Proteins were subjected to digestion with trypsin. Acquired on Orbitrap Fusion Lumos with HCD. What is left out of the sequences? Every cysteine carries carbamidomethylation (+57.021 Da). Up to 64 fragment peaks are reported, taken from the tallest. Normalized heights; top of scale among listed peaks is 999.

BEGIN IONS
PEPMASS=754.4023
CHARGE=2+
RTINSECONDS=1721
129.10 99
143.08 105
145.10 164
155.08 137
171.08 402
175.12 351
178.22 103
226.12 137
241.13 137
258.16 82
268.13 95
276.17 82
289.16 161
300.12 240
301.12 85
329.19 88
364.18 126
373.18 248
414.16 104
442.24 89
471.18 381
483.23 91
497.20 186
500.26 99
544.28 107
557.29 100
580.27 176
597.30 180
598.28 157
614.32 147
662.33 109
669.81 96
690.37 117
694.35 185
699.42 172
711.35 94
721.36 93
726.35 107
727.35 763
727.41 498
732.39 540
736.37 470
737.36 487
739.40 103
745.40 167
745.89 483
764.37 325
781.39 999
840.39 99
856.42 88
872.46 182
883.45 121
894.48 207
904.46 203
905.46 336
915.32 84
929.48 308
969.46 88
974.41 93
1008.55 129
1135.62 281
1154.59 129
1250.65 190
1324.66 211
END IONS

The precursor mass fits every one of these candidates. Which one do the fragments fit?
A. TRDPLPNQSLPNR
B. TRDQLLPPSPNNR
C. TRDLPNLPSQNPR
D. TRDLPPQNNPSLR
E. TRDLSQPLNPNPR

Candidate B: TRDQLLPPSPNNR.

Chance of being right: 99%
Ions assigned: 175.12 = y1 | 241.13 = b2-NH3 | 258.16 = b2 | 289.16 = y2 | 373.18 = b3 | 483.23 = b4-H2O | 500.26 = y4 | 597.30 = b5-NH3 | 614.32 = b5 | 699.42 = a6 | 727.41 = b6 | 745.40 = precursor-H2O++ | 745.89 = precursor-NH3++ | 764.37 = y7-NH3 | 781.39 = y7 | 894.48 = y8 | 1008.55 = b9 | 1135.62 = y10 | 1250.65 = y11